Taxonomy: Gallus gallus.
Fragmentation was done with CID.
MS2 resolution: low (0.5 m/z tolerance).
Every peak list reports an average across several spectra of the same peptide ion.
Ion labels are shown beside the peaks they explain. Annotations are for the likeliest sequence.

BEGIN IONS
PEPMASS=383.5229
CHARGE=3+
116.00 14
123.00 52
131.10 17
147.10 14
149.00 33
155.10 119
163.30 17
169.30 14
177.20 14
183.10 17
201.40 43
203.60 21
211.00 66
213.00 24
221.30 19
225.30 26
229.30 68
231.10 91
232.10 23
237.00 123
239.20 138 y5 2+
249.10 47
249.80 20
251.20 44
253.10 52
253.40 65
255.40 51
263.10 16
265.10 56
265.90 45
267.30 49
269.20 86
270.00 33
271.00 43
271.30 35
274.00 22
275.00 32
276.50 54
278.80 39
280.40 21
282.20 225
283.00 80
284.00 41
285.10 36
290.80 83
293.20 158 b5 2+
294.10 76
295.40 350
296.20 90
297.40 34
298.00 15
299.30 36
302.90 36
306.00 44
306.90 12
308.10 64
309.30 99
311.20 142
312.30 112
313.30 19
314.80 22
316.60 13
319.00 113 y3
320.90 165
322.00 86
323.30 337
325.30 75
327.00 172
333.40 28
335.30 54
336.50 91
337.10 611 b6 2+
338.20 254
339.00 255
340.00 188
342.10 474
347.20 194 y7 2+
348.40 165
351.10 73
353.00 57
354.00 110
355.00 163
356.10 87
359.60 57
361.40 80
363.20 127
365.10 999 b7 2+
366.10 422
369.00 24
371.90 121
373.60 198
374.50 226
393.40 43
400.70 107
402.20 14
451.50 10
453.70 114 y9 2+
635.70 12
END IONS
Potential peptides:
1. ENVLESGTSGR | 90%
PTMs: none | Formula: C45H77N15O20 | Intensity explained: 24% | Order not fixed by the main ion series: E1-N2, V3-L4, S9-R11